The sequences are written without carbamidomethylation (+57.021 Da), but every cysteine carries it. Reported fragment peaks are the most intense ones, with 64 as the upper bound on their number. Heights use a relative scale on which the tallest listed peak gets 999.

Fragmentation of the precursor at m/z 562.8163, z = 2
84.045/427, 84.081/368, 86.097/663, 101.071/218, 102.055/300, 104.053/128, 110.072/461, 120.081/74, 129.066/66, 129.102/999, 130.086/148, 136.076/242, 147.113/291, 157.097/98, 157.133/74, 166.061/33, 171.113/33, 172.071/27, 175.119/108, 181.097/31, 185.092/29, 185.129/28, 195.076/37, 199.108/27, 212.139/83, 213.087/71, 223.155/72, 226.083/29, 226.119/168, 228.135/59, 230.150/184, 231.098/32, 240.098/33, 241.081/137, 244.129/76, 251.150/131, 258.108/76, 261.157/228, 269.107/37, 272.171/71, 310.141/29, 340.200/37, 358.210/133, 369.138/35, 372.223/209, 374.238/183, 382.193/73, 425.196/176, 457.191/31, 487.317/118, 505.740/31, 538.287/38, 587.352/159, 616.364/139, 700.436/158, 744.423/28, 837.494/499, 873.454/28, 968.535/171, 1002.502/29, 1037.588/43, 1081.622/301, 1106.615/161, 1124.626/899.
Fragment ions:
m/z 147.113: y1
m/z 372.223: y3
m/z 587.352: y5
m/z 700.436: y6
m/z 837.494: y7
m/z 968.535: y8
m/z 157.097: b1
m/z 425.196: b3
m/z 130.086: y1-NH3
m/z 129.102: a1
m/z 1124.626: precursor
m/z 223.155: int HI-CO
m/z 226.119: int PQ
m/z 251.150: int HI
m/z 269.107: int MH
m/z 382.193: int MHI
m/z 84.045: Imm-Q-NH3
m/z 84.081: Imm-K-NH3
m/z 86.097: Imm-L/I
m/z 101.071: Imm-Q
m/z 104.053: Imm-M
m/z 110.072: Imm-H
First choice: [Carbamyl]-LMHISKPQK
Estimated confidence: good
Runners-up: none
Formula: C49H85N15O13S; Theoretical neutral mass: 1123.6172 Da; Mass error: +0.8 ppm; Matched intensity: 65%; Bond coverage: 6 of 8; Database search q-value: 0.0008

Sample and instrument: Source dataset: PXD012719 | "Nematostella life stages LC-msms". Organism: Nematostella vectensis. Protease: trypsin. Tandem mass spectra were obtained on Q Exactive. The peak lists were processed by MaxQuant, which moves fragments of known charge to their 1+ m/z.